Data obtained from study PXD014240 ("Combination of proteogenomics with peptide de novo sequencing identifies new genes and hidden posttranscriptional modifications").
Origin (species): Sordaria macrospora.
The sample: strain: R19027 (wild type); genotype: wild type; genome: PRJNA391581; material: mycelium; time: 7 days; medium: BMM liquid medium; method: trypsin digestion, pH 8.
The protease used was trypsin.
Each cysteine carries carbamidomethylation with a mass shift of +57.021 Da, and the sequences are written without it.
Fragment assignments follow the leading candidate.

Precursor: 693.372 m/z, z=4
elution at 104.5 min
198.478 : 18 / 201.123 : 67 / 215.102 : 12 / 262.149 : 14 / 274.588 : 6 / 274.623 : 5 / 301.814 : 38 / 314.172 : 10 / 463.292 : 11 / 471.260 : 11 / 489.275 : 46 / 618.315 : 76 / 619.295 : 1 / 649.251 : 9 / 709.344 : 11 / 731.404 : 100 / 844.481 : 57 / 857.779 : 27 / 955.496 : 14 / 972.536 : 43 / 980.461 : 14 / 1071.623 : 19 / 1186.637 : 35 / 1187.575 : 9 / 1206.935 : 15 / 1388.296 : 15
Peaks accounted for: 262.149 (y2); 489.275 (y4); 618.315 (y5); 731.404 (y6); 844.481 (y7); 972.536 (y8); 1071.623 (y9); 1186.637 (y10); 201.123 (b2); 471.260 (y4-H2O); 955.496 (b17-NH3++); 215.102 (int VD); 314.172 (int VDV)
Possible peptides:
1) SLVDVLHETDALYKDVQILENISR, fairly confident
Formula: C122H200N32O41
Calculated monoisotopic mass: 2769.4549 Da
Observed mass: 2769.459 Da
Order not shown by the fragments: S1-L2, V3-K14, N21-I22, S23-R24